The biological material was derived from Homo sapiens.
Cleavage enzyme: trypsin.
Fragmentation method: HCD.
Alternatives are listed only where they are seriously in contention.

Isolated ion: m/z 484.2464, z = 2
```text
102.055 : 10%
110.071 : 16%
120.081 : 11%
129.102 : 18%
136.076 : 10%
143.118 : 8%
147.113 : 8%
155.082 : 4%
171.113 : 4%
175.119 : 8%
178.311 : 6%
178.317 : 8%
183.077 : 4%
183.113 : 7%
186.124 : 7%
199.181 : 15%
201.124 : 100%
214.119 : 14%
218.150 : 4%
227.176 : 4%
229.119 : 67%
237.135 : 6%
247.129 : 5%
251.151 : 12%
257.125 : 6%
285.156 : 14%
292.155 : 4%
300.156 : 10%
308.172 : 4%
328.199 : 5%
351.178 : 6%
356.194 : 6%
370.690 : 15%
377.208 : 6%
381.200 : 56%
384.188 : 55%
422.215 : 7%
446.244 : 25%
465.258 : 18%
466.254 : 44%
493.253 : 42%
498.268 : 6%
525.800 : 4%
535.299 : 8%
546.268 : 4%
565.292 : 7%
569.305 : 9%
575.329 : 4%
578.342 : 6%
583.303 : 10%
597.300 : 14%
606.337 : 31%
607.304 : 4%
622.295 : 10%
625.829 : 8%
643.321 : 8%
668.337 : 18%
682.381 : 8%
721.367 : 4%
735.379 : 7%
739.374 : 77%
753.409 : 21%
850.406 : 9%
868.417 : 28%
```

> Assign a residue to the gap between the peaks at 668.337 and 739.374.
Gap of 71.037 observed, consistent with residue mass 71.037 for alanine (A).

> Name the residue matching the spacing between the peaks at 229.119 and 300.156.
Gap of 71.037 observed, consistent with residue mass 71.037 for alanine (A).

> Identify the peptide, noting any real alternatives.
{"VEAANVHID": "very strong"}

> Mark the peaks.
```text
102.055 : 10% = E immonium
110.071 : 16% = H immonium
120.081 : 11% = none
129.102 : 18% = none
136.076 : 10% = none
143.118 : 8% = none
147.113 : 8% = none
155.082 : 4% = none
171.113 : 4% = none
175.119 : 8% = none
178.311 : 6% = none
178.317 : 8% = none
183.077 : 4% = none
183.113 : 7% = none
186.124 : 7% = NV-28 internal
199.181 : 15% = none
201.124 : 100% = a2
214.119 : 14% = NV internal
218.150 : 4% = none
227.176 : 4% = none
229.119 : 67% = b2
237.135 : 6% = VH internal
247.129 : 5% = y2
251.151 : 12% = HI internal
257.125 : 6% = AAN internal
285.156 : 14% = ANV internal
292.155 : 4% = none
300.156 : 10% = b3
308.172 : 4% = none
328.199 : 5% = none
351.178 : 6% = NVH internal
356.194 : 6% = AANV internal
370.690 : 15% = none
377.208 : 6% = none
381.200 : 56% = none
384.188 : 55% = y3
422.215 : 7% = ANVH internal
446.244 : 25% = none
465.258 : 18% = none
466.254 : 44% = none
493.253 : 42% = none
498.268 : 6% = none
525.800 : 4% = none
535.299 : 8% = none
546.268 : 4% = none
565.292 : 7% = none
569.305 : 9% = none
575.329 : 4% = none
578.342 : 6% = none
583.303 : 10% = none
597.300 : 14% = y5
606.337 : 31% = none
607.304 : 4% = none
622.295 : 10% = none
625.829 : 8% = none
643.321 : 8% = none
668.337 : 18% = y6
682.381 : 8% = none
721.367 : 4% = b7
735.379 : 7% = none
739.374 : 77% = y7
753.409 : 21% = none
850.406 : 9% = y8-18
868.417 : 28% = y8
```

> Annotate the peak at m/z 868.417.
The ion y8 accounts for m/z 868.417: the last 8 residues (EAANVHID), charge 1+.

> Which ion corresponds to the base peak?
m/z 201.124: a2, the first 2 residues (VE), charge 1+, minus CO.

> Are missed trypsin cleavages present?
Missed cleavages: none.

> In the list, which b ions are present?
b2, b3 and b7.